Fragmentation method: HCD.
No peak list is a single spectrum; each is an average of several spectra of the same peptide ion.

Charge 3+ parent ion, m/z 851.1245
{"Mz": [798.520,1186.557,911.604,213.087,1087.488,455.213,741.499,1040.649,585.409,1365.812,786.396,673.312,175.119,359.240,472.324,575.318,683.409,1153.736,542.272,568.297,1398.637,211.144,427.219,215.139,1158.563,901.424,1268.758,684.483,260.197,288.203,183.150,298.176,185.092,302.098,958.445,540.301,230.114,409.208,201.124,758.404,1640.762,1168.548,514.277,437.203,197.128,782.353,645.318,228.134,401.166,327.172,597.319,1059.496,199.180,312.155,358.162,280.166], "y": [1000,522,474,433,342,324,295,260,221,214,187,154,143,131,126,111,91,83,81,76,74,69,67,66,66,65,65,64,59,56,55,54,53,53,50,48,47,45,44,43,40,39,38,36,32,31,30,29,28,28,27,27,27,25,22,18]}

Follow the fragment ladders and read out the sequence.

The precursor ion (m/z 851.1245, charge 3+) has a neutral mass of 2550.352 Da.

From the C-terminus, the y series, with water plus one proton (19.018) as its origin:
y1 175.119: +156.101 = R
y2 288.203: +113.084 = L/I
y3 359.240: +71.037 = A
y4 472.324: +113.084 = L/I
y5 585.409: +113.085 = L/I
y6 684.483: +99.074 = V
y7 741.499: +57.016 = G
y8 798.520: +57.021 = G
y9 911.604: +113.084 = L/I
y10 1040.649: +129.045 = E
y11 1153.736: +113.087 = L/I
y12 1268.758: +115.022 = D
y13 1365.812: +97.054 = P
Last y -> MH+ (whole peptide): 1185.55 = a stretch that the mass alone does not identify

Reading from the N-terminal end, the b series starts at a proton (1.007):
b? 542.272: +541.265 = a stretch that the mass alone does not identify
b? 673.312: +131.040 = M
b? 786.396: +113.084 = L/I
b? 901.424: +115.028 = a mass that would fit D
b? 958.445: +57.021 = G
b? 1087.488: +129.043 = E
b? 1186.557: +99.069 = V
b? 1398.637: +212.080 = a gap that may be D + P (this step gives no order)
b? 1640.762: +242.125 = a gap that may be E + L/I, or K + N (this step gives no order)

Putting the steps together: [541.265 Da]ML[115.028 Da]GEVPDLELGGVLLALR. This is not a full sequence. Mass does not tell L from I, so L stands for either.

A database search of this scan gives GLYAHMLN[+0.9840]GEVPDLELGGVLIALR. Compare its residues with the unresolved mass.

GLYAH accounts for the 541.265 gap (calc. 541.265).
N[+0.9840] accounts for the 115.028 gap (calc. 115.027).
The whole peptide comes to 2550.352 Da, against 2550.352 measured.

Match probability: 99%
Peaks accounted for: {"175.119": "y1", "288.203": "y2", "359.240": "y3", "472.324": "y4", "585.409": "y5", "684.483": "y6", "741.499": "y7", "798.520": "y8", "911.604": "y9", "1040.649": "y10", "1153.736": "y11", "1268.758": "y12", "1365.812": "y13", "683.409": "y13++", "542.272": "b5", "673.312": "b6", "786.396": "b7", "901.424": "b8", "958.445": "b9", "1087.488": "b10", "1186.557": "b11", "1398.637": "b13", "1640.762": "b15", "1168.548": "b11-H2O", "514.277": "a5", "645.318": "a6", "758.404": "a7", "1059.496": "a10", "1158.563": "a11", "185.092": "PD-CO internal", "197.128": "VP internal", "213.087": "PD internal", "228.134": "LGG internal", "302.098": "N[+0.9840]GE internal", "312.155": "VPD internal", "358.162": "DLE internal", "401.166": "N[+0.9840]GEV internal", "455.213": "PDLE internal", "568.297": "PDLEL internal"}